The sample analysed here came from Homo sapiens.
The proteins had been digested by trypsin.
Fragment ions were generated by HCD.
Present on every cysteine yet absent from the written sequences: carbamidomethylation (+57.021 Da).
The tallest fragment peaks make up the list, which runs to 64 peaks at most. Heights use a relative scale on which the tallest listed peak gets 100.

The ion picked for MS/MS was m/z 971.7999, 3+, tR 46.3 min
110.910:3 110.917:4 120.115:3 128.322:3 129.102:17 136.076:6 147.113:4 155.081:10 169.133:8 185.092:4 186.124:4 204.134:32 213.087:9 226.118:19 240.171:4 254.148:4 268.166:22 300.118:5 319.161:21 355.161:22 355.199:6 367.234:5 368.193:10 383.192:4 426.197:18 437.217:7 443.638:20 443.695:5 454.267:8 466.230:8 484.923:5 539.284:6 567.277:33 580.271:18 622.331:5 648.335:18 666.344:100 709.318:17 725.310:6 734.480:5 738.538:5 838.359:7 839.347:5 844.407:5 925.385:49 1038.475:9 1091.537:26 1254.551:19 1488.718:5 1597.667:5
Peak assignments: 147.113 [y1]; 204.134 [y2]; 319.161 [y3]; 466.230 [y4]; 580.271 [y5]; 709.318 [y6]; 355.161 [y6^2]; 838.359 [y7]; 925.385 [y8]; 1038.475 [y9]; 1254.551 [y11]; 185.092 [b2]; 300.118 [b3]; 567.277 [b6]; 666.344 [b7]; 1091.537 [b11]; 129.102 [y1-18]; 186.124 [y2-18]; 648.335 [b7-18]; 539.284 [a6]; 155.081 [internal-PG]; 213.087 [internal-PD]; 226.118 [internal-PQ]; 254.148 [internal-PVG]; 268.166 [internal-PGI]; 367.234 [internal-PGIV]; 368.193 [internal-PVGN]; 383.192 [internal-DPGI]; 426.197 [internal-PQEA]
Candidate sequences:
1. SPDPGIVPQEAPVGNSLSELSEENFDGK as its M+1 isotope [90%]
Chemical formula: C125H194N32O48
Explained intensity: 81%
Species: Homo sapiens
Observed mass: 2912.378 Da (M+1 peak)